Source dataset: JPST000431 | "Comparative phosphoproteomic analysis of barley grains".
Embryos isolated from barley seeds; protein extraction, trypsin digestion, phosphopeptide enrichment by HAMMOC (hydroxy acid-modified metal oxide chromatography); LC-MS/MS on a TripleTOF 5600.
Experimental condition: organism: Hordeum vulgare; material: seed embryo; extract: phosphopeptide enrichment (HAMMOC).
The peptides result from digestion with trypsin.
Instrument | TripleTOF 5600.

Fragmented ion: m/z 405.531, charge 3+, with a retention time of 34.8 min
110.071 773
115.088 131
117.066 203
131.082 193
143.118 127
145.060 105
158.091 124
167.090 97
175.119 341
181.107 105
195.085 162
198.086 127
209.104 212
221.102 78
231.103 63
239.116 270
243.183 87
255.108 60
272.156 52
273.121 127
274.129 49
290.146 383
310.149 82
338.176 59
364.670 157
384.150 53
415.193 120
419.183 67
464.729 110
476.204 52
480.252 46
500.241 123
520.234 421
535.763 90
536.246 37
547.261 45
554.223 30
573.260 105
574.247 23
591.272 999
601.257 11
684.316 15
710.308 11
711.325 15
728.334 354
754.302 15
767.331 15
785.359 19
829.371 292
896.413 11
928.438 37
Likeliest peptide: GSAAVTHATEDR, probability 99%
PTMs: none; Molecular formula: C48H79N17O20; Monoisotopic mass: 1213.5687 Da; Explained intensity: 75%; Cleavages seen: 10 of 11
Peak assignments: 110.071 immonium H | 117.066 a2 | 145.060 b2 | 158.091 y1-NH3 | 175.119 y1 | 181.107 int(HA-CO) | 198.086 b3-H2O | 209.104 int(HA) | 273.121 y2-NH3 | 290.146 y2 | 310.149 int(THA) | 364.670 y6++ | 415.193 y7++ | 419.183 y3 | 464.729 y8++ | 500.241 y9++ | 520.234 y4 | 535.763 y10++ | 573.260 y5-H2O | 574.247 y5-NH3 | 591.272 y5 | 710.308 y6-H2O | 728.334 y6 | 829.371 y7 | 928.438 y8